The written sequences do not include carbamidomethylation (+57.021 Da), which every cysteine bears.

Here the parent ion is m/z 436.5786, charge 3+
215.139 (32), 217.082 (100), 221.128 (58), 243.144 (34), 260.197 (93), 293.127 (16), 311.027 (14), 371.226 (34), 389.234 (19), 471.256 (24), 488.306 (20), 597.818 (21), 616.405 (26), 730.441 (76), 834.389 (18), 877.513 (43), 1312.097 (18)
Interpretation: LTDTFNKVELK
How sure: near certain
PTMs: none
Monoisotopic mass: 1306.7133 Da
Intensity explained: 81%
Neutral mass: 1306.714 Da
Order taken from the database: D3-T4, L10-K11
Ion assignments: y2 260.197, y3 389.234, y4 488.306, y5 616.405, y6 730.441, y7 877.513, y10(2+) 597.818, b2 215.139, y3-18 371.226, internal TD 217.082, internal NK 243.144, internal NKVE 471.256

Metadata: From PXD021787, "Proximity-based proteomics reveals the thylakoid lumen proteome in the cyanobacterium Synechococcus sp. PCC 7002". Species listed for the study: Synechococcus sp. and Picosynechococcus sp. PCC 7002. Sample details: strain: PCC 7002; material: cells; medium: A+ medium, 37 °C, continuous light; treatment: biotin-phenol 2.5 mM 30 min then H2O2 10 mM 1 min (APEX2 labelling); extract: streptavidin enrichment of biotinylated proteins, on-bead trypsin digest. The peptides come from proteins digested with trypsin. These spectra were measured on Q Exactive HF-X. Fragment m/z values are singly charged equivalents where a charge could be assigned, and as recorded otherwise.